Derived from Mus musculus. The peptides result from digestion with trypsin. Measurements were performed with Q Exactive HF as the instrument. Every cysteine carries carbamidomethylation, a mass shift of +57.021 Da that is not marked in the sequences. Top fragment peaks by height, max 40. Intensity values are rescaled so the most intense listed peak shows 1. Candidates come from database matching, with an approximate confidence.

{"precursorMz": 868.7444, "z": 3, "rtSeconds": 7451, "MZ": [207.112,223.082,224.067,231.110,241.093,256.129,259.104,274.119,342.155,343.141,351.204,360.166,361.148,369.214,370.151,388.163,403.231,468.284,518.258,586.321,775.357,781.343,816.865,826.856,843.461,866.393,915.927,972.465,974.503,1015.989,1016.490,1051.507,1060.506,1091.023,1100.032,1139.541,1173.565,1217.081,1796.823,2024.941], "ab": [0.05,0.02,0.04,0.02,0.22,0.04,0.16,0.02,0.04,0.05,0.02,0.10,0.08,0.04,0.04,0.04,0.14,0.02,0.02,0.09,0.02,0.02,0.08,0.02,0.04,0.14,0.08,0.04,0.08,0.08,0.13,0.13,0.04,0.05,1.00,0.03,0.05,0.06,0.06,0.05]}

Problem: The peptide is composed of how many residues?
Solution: The peptide has 24 residues.

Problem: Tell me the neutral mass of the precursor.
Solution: That works out to 2603.211 Da: (m/z − 1.00728) × 3.

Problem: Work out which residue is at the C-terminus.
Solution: Arginine, R.

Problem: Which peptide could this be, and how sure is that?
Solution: GNSFPASLVVAAEEGDREQEDLDR
Chance of being right: 0.99

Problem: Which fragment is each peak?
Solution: 403.231: y3 +LDR, 518.258: y4 +D, 775.357: y6 +QE, 1060.506: y8 +RE, 781.343: y13 2+, 816.865: y14 2+ +A, 866.393: y15 2+ +V, 915.927: y16 2+ +V, 972.465: y17 2+ +L, 1015.989: y18 2+ +S, 1051.507: y19 2+ +A, 1100.032: y20 2+ +P, 1173.565: y21 2+ +F, 1217.081: y22 2+ +S, 259.104: b3 +GNS, 1091.023: y20-H2O 2+, 241.093: b3-H2O, 388.163: b4-H2O, 231.110: a3, 256.129: PAS internal, 369.214: PASL internal, 468.284: PASLV internal, 1016.490: y18 2+ isotope

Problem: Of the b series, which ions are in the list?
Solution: b3.

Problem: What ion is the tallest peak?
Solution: The ion y20 2+ gives the peak at m/z 1100.032; it corresponds to the last 20 residues (PASLVVAAEEGDREQEDLDR), charge 2+.